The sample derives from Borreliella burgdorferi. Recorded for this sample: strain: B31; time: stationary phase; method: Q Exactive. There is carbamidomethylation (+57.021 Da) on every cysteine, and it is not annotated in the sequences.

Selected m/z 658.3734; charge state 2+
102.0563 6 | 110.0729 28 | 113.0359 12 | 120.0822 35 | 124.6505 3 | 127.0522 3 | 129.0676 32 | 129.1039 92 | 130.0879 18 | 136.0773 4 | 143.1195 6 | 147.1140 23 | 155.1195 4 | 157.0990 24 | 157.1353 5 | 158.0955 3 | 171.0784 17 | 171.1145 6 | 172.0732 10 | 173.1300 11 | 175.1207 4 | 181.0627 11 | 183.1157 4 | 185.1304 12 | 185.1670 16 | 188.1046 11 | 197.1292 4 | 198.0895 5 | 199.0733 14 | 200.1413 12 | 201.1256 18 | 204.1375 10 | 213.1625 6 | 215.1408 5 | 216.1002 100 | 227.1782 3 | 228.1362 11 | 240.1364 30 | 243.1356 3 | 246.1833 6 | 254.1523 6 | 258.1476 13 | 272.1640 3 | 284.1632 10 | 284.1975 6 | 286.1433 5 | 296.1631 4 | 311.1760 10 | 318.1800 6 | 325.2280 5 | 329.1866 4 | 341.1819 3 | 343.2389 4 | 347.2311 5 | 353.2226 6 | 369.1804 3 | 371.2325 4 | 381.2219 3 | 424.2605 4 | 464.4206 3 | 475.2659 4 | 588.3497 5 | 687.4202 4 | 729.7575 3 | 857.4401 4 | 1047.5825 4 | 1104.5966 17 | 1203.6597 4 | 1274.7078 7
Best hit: not identified